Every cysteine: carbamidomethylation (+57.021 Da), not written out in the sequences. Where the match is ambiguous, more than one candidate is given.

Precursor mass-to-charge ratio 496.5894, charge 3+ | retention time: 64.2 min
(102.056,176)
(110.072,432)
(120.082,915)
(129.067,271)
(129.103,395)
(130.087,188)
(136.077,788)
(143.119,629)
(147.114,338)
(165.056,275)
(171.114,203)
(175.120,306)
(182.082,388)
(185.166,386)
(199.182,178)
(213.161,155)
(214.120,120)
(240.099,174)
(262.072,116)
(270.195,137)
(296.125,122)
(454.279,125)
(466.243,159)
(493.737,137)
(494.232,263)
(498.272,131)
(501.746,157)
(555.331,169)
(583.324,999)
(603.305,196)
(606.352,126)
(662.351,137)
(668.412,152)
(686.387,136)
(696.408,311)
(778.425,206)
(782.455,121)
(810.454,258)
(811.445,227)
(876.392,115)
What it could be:
1. EQLIQCLHYQR	0.60
Neutral mass: 1486.746 Da
Interpreted peaks: {"y1": 175.120, "y3": 466.243, "y4": 603.305, "y7-NH3^2": 494.232, "b2-H2O": 240.099, "a1": 102.056, "imm(H)": 110.072, "imm(Y)": 136.077}

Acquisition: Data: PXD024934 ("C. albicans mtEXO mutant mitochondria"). The sample was taken from Candida albicans. The sample: material: isolated mitochondria; extract: FASP trypsin digest. The digest was prepared with trypsin. Fragmentation was carried out by HCD, with LTQ Orbitrap Elite as the instrument.